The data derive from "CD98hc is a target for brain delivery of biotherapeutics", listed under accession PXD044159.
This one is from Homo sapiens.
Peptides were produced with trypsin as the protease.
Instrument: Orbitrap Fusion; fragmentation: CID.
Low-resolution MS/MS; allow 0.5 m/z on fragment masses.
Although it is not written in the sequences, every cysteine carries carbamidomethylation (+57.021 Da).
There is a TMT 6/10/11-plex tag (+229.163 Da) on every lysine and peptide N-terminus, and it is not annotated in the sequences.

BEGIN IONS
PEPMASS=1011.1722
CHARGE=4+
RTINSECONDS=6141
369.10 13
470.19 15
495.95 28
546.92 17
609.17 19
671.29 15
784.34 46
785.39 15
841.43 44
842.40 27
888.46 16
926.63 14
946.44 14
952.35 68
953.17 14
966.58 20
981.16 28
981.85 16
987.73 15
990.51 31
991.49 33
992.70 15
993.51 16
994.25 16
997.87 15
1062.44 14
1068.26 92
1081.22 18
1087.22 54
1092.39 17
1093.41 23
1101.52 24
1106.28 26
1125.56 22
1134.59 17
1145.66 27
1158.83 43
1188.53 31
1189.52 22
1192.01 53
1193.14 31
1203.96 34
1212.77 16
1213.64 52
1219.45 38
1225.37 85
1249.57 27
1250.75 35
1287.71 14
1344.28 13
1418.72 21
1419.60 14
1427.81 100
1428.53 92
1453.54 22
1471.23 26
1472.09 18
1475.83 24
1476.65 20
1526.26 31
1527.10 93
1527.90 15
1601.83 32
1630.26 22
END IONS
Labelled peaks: 609.17 -> y4, 1092.39 -> y9, 546.92 -> y9^2, 997.87 -> y17^2, 1249.57 -> y21^2, 1427.81 -> y24^2, 952.35 -> y24^3, 1471.23 -> y25^2, 981.16 -> y25^3, 671.29 -> b4, 784.34 -> b5, 841.43 -> b6, 1101.52 -> b8, 1188.53 -> b9, 1287.71 -> b21^2, 1475.83 -> b24^2, 785.39 -> b5+i, 842.40 -> b6+i, 1189.52 -> b9+i
Candidates, best first:
1) ETPNLGPYSPCVLCACN[Deamidated]GHSETCDPETGVCNCR [favoured]
Neutral mass: 4040.660 Da